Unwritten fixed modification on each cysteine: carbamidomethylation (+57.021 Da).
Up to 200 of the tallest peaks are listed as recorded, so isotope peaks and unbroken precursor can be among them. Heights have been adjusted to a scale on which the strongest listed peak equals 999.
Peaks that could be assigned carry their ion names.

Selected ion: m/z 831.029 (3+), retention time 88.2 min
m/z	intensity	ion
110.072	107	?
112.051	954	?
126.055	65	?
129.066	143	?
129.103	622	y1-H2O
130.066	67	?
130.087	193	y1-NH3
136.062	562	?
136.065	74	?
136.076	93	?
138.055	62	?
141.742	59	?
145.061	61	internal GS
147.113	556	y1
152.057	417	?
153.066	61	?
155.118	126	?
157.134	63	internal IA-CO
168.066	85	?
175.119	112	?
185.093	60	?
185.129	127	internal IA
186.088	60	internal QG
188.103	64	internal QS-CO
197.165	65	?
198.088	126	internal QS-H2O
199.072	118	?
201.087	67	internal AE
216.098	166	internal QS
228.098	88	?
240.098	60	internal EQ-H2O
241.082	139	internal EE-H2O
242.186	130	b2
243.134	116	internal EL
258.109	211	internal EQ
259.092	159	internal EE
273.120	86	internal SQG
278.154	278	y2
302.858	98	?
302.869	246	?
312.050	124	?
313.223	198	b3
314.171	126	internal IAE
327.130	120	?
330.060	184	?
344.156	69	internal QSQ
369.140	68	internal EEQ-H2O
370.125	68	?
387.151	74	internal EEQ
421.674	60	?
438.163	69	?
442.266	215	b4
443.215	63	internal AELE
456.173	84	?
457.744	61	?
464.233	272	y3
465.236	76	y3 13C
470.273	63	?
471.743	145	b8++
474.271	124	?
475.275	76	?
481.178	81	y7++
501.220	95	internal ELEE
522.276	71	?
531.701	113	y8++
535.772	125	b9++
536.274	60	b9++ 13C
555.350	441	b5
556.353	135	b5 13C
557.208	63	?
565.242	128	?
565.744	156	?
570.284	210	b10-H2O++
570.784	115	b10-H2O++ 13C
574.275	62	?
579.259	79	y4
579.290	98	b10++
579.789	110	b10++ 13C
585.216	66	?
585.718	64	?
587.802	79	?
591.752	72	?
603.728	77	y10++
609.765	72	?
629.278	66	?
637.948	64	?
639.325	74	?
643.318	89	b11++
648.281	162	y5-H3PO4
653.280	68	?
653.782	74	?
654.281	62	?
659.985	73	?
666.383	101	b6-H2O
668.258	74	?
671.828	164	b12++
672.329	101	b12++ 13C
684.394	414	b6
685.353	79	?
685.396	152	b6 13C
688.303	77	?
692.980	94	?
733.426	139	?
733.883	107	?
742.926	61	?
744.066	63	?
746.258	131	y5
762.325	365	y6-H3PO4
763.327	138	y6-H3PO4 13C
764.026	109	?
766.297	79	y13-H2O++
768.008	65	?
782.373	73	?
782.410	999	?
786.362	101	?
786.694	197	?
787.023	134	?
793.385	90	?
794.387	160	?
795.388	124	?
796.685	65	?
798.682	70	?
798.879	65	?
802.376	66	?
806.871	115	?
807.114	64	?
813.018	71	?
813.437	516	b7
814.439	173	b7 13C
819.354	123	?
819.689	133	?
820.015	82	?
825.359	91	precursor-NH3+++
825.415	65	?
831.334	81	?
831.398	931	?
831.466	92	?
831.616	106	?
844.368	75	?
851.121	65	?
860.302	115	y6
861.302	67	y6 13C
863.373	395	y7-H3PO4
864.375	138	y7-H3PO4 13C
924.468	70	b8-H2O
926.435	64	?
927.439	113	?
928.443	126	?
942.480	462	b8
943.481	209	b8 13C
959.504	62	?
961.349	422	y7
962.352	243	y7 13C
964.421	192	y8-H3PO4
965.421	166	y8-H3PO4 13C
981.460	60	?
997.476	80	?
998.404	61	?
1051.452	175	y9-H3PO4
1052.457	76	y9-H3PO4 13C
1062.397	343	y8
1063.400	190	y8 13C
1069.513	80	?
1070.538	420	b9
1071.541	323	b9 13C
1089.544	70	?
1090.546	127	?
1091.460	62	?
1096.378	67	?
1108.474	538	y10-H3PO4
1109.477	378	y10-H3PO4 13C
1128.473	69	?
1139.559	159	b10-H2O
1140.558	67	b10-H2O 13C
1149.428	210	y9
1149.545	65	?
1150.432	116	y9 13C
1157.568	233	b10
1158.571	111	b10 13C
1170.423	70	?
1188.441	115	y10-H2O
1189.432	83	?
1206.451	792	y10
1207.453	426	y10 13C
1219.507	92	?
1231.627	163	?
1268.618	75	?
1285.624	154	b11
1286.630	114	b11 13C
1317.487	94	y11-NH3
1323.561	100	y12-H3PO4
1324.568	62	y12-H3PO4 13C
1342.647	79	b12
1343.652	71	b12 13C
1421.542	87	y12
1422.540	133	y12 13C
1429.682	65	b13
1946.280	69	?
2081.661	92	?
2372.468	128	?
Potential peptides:
#1 KIAELEEEQSQGSTTNS(+79.97)DWMK (confidence 0.99)
PTMs: phosphorylation on S17; Theoretical neutral mass: 2490.0622 Da; Explained intensity: 57%; Cleavages seen: 19 of 20; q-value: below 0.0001; Protein match: Microtubule-associated protein 1B (MAP1B, P46821); Measured neutral mass: 2490.065 Da; Order not shown by the fragments: K1-I2

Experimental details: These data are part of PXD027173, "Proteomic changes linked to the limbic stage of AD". organism=Homo sapiens. Protein digestion was performed with trypsin. Instrument and fragmentation method: Q Exactive HF, HCD.